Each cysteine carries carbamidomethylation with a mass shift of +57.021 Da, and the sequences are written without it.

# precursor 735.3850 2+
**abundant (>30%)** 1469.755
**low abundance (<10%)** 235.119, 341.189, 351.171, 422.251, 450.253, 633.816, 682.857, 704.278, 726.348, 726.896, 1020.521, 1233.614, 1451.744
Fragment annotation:
341.189: y(3)
1020.521: y(10)
1233.614: y(12)
351.171: b(3)
450.253: b(4)
633.816: b(12)^2
1469.755: precursor
Interpretation: HVNVGTIGHVDHGK [85%]
Modified residues: none | Calculated mass: 1468.7535 Da | Precursor error: +1.3 ppm | Bond coverage: 5 of 13 | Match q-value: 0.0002 | Taxon: Akkermansia muciniphila | Precursor neutral mass: 1468.755 Da | Specificity: one end was not made by the enzyme | Residues whose order the peaks leave open: H1-V2, G5-D11, G13-K14

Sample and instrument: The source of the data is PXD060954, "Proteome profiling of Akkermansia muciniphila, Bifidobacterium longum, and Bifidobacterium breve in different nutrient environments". The sample was taken from Akkermansia muciniphila ATCC BAA-835. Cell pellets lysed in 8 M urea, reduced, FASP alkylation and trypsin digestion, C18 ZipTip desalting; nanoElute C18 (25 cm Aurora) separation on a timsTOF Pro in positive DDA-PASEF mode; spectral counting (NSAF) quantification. The sample: strain: ATCC BAA-835; treatment: monoculture; medium: BHI base medium; material: cell pellet; time: 24 h. The proteins had been digested by trypsin. The experiment used timsTOF Pro as its mass spectrometer.